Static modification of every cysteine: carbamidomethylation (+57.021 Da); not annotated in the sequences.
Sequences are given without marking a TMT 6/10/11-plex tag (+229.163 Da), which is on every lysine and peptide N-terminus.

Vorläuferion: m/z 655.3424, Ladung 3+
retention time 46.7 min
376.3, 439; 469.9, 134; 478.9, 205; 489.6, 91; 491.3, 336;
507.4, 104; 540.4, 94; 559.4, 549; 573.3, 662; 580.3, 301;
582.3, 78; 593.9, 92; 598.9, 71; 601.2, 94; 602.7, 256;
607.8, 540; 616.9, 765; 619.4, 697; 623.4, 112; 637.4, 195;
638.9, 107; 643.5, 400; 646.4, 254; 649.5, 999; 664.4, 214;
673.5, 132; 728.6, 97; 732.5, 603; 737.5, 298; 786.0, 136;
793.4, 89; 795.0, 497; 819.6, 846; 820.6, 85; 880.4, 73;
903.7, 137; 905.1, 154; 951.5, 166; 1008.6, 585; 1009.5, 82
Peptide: EAEFSSAGHSLQDK
How sure: 0.99
Chemical formula: C79[13C]8H136N20[15N]2O29 | Calculated monoisotopic mass: 1963.0053 Da | Precursor error: +0.1 ppm | Explained intensity: 78% | Bond coverage: 10 of 13 | From protein: Centrosomal protein of 85 kDa (CEP85, Q6P2H3) | Taxon: Homo sapiens
Interpreted peaks: {"y(1)": 376.3, "y(2)": 491.3, "y(3)": 619.4, "y(4)": 732.5, "y(5)": 819.6, "y(6)++": 478.9, "y(7)++": 507.4, "b(3)": 559.4, "b(5)": 793.4, "b(6)": 880.4, "b(7)": 951.5, "b(8)": 1008.6, "b(9)++": 573.3, "b(10)++": 616.9, "b(11)++": 673.5, "b(12)++": 737.5, "b(13)++": 795.0, "b(10)-H2O++": 607.8, "b(11)-H2O++": 664.4, "b(12)-H2O++": 728.6, "b(13)-H2O++": 786.0, "precursor-H2O+++": 649.5, "y(5) M+1": 820.6, "b(8) M+1": 1009.5}

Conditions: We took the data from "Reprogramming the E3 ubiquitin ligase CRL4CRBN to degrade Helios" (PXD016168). Sample: Homo sapiens. The sample: run type: fraction series; strain: Jurkat; material: cells; health: T-cell acute lymphoblastic leukemia cell line; time: 4 hours; tmt channels: vehicle (DMSO) x3, ALV1 1 µM, ALV2 1 µM; fraction: 24. Protease: trypsin. Instrument and fragmentation method: Orbitrap Fusion Lumos, CID. Expect fragment mass errors of up to 0.5 m/z.